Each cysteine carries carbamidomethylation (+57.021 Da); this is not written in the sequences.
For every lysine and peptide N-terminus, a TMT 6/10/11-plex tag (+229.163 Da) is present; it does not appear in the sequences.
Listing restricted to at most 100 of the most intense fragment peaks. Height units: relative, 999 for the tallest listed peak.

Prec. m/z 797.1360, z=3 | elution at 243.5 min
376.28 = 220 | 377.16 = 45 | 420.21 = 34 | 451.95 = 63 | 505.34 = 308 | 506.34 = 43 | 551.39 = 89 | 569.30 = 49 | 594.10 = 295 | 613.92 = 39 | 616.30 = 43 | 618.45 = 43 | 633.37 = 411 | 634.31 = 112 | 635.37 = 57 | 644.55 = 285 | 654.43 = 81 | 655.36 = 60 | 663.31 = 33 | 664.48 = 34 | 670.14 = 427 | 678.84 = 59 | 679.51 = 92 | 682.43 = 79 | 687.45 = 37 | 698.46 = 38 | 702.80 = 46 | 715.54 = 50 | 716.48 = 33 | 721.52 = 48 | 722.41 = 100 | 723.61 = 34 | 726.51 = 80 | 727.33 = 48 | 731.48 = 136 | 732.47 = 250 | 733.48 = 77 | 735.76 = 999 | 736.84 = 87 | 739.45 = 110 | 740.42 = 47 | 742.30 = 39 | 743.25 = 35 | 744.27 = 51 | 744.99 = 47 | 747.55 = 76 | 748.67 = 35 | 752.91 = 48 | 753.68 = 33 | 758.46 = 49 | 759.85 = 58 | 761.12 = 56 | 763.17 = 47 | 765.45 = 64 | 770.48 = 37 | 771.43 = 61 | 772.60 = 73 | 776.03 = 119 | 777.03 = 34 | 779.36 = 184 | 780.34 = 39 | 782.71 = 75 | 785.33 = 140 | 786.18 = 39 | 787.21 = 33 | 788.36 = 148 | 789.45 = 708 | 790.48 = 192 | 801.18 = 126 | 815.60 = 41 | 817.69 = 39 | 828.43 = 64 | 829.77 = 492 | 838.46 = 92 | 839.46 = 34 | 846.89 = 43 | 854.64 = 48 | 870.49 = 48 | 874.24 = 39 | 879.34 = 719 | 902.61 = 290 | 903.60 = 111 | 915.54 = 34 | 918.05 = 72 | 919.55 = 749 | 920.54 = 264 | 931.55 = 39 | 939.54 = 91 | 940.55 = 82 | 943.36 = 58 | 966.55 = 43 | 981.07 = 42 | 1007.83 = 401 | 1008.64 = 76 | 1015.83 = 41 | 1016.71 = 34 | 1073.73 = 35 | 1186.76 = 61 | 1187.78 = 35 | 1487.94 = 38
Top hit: FLGAIGMPGLTSLIGVQEK
Estimated confidence: 0.99
Not ruled out: none close
Formula: C104[13C]8H187N23[15N]2O29S | Theoretical neutral mass: 2388.3856 Da | Precursor mass error: +0.2 ppm | Share of listed intensity explained: 63% | Bond coverage: 14 of 18 | Observed mass: 2388.386 Da | Cleavage: one end was not made by the enzyme | Order taken from the database: F1-A4, S12-L13
Fragment assignments:
  376.28 y(1)
  505.34 y(2)
  506.34 y(2) isotope
  594.10 b(10)(2+)
  618.45 b(4)
  633.37 y(3)
  634.31 y(3) isotope
  644.55 b(11)(2+)
  687.45 y(11)(2+)
  731.48 b(5)
  732.47 y(4)
  733.48 y(4) isotope
  735.76 y(12)(2+) or b(13)-H2O(2+)
  770.48 b(6)-H2O
  788.36 b(6)
  789.45 y(5)
  790.48 y(5) isotope
  801.18 b(14)(2+)
  829.77 b(15)(2+) or y(14)(2+)
  879.34 b(16)(2+)
  902.61 y(6)
  903.60 y(6) isotope
  919.55 b(7)
  920.54 b(7) isotope
  1007.83 b(18)(2+)
  1073.73 b(9)
  1186.76 b(10)
  1187.78 b(10) isotope
  1487.94 b(13)

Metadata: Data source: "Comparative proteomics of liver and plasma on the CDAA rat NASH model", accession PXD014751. The specimen is from Rattus norvegicus. Experimental condition: strain: Han Wistar (RjHan:WI); time: 12 weeks on diet; diet: CDAA and CSAA animals mixed in one TMT plex. Peptides were produced with trypsin as the protease. Mass spectrometer Orbitrap Fusion Lumos, fragmentation CID. Fragment masses are of low resolution, good to about 0.5 m/z.